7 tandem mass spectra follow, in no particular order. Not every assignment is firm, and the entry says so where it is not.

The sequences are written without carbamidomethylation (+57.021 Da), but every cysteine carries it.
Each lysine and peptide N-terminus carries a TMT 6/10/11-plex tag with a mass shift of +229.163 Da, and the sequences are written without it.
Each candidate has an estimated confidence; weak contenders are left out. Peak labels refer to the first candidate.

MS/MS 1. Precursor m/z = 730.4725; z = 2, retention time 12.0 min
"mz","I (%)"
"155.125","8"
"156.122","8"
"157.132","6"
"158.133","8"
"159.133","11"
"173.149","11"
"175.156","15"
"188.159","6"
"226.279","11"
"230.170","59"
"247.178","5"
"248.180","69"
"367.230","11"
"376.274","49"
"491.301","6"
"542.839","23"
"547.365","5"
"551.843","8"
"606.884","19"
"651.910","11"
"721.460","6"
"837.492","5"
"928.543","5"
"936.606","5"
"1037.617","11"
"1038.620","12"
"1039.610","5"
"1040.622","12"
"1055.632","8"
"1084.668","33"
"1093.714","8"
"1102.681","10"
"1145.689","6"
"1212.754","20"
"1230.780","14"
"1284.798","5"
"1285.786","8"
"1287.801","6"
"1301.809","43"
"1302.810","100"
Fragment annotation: no ion series assigned
Proposed peptides: not identified

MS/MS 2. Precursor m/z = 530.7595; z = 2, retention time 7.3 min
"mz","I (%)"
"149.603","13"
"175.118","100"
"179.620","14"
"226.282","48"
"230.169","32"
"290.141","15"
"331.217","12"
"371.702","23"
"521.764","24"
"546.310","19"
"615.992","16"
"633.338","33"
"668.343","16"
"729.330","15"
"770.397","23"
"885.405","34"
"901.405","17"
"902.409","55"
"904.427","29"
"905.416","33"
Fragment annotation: no ion series assigned
Proposed peptides: unassigned

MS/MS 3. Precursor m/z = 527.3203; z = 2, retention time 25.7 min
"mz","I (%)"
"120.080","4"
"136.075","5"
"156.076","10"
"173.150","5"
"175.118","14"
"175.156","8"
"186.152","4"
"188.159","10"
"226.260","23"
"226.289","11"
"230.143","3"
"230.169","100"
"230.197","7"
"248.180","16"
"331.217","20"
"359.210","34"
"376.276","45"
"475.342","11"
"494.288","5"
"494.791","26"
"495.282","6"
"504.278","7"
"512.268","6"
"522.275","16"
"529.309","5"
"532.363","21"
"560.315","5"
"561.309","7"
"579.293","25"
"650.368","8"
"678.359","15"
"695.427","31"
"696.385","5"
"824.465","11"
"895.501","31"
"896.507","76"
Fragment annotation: no ion series assigned
Proposed peptides: no reliable match

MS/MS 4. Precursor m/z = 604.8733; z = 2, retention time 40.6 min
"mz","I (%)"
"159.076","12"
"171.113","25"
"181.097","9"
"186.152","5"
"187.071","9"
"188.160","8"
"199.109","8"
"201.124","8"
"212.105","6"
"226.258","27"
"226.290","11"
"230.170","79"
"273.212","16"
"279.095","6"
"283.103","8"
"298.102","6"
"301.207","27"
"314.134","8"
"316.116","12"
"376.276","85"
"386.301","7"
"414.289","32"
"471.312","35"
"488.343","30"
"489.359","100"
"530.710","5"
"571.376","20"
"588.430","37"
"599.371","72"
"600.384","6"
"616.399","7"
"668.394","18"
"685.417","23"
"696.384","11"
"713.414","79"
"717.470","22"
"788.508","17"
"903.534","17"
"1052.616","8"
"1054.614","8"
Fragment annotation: no ion series assigned
Proposed peptides: no confident match

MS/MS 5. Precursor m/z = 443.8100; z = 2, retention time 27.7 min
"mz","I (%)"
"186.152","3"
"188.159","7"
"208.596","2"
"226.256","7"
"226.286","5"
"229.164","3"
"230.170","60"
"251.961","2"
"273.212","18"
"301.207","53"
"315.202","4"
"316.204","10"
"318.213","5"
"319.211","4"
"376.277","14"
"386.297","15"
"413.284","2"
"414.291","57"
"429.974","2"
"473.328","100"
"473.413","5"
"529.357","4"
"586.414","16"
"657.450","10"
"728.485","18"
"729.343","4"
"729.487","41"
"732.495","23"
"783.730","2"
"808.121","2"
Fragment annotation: no ion series assigned
Proposed peptides: no peptide assigned

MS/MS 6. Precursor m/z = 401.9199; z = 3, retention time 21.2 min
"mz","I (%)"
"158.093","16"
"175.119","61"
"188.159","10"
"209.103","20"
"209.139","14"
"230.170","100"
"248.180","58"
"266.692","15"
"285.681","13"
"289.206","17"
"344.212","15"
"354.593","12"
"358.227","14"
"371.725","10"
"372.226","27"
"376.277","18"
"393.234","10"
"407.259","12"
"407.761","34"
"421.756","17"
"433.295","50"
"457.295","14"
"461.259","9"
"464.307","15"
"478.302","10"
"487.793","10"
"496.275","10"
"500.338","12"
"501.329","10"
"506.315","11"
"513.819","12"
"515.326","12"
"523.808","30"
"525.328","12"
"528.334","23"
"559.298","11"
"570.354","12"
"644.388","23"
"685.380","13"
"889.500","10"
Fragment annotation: no ion series assigned
Proposed peptides: unidentified

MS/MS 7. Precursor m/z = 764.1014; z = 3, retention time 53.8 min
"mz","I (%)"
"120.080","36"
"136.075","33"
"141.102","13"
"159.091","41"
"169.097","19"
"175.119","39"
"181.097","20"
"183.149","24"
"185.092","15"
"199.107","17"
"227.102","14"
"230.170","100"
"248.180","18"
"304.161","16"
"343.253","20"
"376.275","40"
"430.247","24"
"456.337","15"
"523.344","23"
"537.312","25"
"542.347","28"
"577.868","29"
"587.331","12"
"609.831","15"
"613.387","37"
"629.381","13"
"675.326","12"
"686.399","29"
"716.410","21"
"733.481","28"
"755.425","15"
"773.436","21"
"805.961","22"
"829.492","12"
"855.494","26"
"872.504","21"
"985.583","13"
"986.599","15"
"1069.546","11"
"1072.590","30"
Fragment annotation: 175.119 [y1], 304.161 [y2], 675.326 [y5], 609.831 [y8²⁺], 343.253 [b1], 456.337 [b2], 230.170 [intact tag]
Proposed peptides:
1. LLLSTSLDAKDELEER | 80%

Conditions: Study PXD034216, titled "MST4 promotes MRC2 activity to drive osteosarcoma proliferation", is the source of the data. Sample: Homo sapiens. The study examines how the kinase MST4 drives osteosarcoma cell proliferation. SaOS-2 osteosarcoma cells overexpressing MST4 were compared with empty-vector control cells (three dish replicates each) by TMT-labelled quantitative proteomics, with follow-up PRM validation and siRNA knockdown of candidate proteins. The sample: strain: SaOS-2; material: osteosarcoma cells; tmt mix: MST4 overexpression and empty vector control, three replicates each. Peptides were produced with trypsin as the protease. Setup: Orbitrap Fusion, HCD.